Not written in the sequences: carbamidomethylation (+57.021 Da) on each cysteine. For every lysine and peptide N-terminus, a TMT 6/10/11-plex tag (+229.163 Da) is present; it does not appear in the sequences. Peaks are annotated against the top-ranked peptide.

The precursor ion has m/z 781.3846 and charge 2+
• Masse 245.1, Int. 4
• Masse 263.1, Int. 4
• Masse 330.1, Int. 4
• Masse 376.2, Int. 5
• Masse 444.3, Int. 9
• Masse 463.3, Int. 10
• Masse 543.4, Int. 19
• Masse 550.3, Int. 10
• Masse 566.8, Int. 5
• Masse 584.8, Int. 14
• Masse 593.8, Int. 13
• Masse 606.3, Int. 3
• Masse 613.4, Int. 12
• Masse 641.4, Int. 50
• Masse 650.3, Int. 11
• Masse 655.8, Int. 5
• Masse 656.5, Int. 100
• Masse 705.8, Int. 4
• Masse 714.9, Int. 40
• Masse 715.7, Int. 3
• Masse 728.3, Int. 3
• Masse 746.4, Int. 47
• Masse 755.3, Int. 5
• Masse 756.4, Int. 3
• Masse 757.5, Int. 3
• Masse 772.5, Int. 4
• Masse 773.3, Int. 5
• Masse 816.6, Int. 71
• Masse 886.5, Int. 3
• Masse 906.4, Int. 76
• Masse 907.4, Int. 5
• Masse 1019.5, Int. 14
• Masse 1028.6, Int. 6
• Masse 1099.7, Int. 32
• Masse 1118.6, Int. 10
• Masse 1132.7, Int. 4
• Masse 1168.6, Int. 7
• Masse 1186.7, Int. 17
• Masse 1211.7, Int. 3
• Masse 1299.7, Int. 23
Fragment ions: y2 263.1 | y3 376.2 | y4 463.3 | y7 746.4 | y8 906.4 | y9 1019.5 | y10 1118.6 | b2 444.3 | b3 543.4 | b4 656.5 | b5 816.6 | b7 1028.6 | b8 1099.7 | b9 1186.7 | b10 1299.7 | y2-H2O 245.1 | y7-H2O 728.3 | b9-H2O 1168.6 | precursor-H2O(2+) 772.5 | y8 iso1 907.4
Call: DVVICPDASLED
Confidence: 99%
Mods: only the fixed ones
Chemical formula: C63[13C]4H109N14[15N]O25S
Error: +0.1 ppm
Matched intensity: 70%
From protein: Parkinson disease protein 7 (PARK7, Q99497)
Protein positions: 49-60
Organism: Homo sapiens
Peptide ends: one end was not made by the enzyme
Order taken from the database: D1-V2, P6-D7, E11-D12

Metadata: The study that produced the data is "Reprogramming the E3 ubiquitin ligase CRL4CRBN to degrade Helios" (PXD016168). Sampled organism(s): Homo sapiens. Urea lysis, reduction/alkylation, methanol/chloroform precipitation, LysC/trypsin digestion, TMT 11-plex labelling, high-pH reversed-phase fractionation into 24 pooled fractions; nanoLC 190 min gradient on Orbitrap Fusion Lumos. Conditions of this sample: run type: fraction series; strain: Jurkat; material: cells; health: T-cell acute lymphoblastic leukemia cell line; time: 4 hours; tmt channels: vehicle (DMSO) x3, ALV1 1 µM, ALV2 1 µM; fraction: 24. Digestion protease: trypsin. Measured on Orbitrap Fusion Lumos (CID). Fragment m/z values are accurate only to about 0.5.